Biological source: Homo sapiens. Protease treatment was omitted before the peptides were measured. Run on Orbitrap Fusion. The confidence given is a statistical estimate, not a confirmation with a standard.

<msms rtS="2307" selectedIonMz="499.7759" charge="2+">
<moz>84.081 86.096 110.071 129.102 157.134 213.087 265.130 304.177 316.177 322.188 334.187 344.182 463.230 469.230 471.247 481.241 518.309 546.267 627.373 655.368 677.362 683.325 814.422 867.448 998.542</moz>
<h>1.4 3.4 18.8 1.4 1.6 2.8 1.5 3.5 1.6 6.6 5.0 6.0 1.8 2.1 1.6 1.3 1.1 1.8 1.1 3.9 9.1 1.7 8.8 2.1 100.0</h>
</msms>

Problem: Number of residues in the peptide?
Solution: A total of 9 residues.

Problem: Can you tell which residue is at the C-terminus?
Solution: That is leucine or isoleucine (L/I).

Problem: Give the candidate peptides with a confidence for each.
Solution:
1) ALHPVHPDI | 99%

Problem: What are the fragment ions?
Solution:
- imm. L/I, 86.096
- imm. H, 110.071
- a(2), 157.134
- b(3)-H2O, 304.177
- b(3), 322.188
- internal-HPV, 334.187
- y(3), 344.182
- y(4)-H2O, 463.230
- internal-HPVH, 471.247
- y(4), 481.241
- b(5), 518.309
- internal-PVHPD, 546.267
- a(6), 627.373
- b(6), 655.368
- y(6), 677.362
- y(7), 814.422
- b(8), 867.448
- precursor, 998.542

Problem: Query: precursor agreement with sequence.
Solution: +2.7 ppm, based on a calculated m/z of 499.7745.

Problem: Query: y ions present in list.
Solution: y3, y4, y6 and y7.

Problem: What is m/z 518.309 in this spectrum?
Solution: m/z 518.309 is labelled b(5), which refers to the first 5 residues (ALHPV), charge 1+.

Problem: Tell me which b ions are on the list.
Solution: b3, b5, b6 and b8.